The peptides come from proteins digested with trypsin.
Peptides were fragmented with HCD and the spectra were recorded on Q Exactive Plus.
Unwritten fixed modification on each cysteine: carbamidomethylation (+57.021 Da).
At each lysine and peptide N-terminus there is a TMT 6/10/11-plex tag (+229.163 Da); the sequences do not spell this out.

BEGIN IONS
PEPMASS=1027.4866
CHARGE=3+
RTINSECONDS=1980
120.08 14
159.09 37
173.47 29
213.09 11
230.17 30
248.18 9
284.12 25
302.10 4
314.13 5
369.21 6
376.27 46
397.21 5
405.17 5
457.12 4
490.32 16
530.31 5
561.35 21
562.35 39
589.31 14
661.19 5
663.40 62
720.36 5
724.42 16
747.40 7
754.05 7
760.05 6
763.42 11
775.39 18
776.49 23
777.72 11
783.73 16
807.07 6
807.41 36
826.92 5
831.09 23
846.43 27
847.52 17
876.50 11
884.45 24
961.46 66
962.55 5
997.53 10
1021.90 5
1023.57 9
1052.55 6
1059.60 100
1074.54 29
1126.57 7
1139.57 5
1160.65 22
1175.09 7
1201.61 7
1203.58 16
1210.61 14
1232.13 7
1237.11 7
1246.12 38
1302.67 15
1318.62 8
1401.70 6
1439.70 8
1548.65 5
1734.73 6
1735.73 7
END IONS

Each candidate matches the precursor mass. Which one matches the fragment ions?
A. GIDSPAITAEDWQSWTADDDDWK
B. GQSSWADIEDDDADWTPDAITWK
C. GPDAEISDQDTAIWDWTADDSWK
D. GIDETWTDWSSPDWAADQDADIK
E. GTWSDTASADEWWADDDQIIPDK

B - GQSSWADIEDDDADWTPDAITWK.

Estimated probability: 99%
Fragment assignments:
1059.60 y(7)
961.46 b(7)
663.40 y(3)
376.27 y(1)
562.35 y(2)
159.09 imm(W)
230.17 tag ion
1074.54 b(8)
846.43 b(6)
284.12 internal-PDA
776.49 y(4)
1160.65 y(8)
775.39 b(5)
847.52 y(5)
1203.58 b(9)
589.31 b(4)
213.09 internal-PD
1318.62 b(10)
747.40 a(5)
1735.73 b(14) isotope
1734.73 b(14)
962.55 y(6)
530.31 y(7)^2
1548.65 b(12)
314.13 internal-TPD
397.21 internal-PDAI
302.10 internal-DDA